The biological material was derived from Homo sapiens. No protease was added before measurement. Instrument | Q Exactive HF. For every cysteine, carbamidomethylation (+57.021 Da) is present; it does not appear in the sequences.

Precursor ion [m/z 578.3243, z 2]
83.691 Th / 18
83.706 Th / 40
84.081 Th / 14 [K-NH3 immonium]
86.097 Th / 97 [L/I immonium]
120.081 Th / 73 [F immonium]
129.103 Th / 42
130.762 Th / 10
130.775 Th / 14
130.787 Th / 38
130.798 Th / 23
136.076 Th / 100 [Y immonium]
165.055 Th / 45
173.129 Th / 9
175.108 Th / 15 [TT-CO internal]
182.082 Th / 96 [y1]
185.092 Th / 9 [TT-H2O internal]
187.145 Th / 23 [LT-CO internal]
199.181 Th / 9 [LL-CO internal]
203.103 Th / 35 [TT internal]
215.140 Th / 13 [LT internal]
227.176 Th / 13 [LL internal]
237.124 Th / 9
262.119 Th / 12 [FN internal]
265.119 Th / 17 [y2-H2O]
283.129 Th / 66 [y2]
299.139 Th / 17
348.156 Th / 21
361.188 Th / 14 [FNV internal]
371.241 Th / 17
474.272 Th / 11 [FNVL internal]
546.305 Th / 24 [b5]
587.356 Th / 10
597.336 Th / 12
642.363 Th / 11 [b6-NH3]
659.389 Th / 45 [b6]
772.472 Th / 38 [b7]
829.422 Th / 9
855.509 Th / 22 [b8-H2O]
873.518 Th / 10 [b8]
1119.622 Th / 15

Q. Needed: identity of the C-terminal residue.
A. Y, tyrosine.

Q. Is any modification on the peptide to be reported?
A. Modifications to report: none.

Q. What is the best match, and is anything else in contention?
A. GKFNVLLTTY, confident, 98%

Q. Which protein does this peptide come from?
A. SWI/SNF-related matrix-associated actin-dependent regulator of chromatin subfamily A member 2 (SMARCA2, P51531), residues 821 to 830; number of other genes with the same peptide: 1.

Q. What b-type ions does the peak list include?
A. b5, b6, b7 and b8.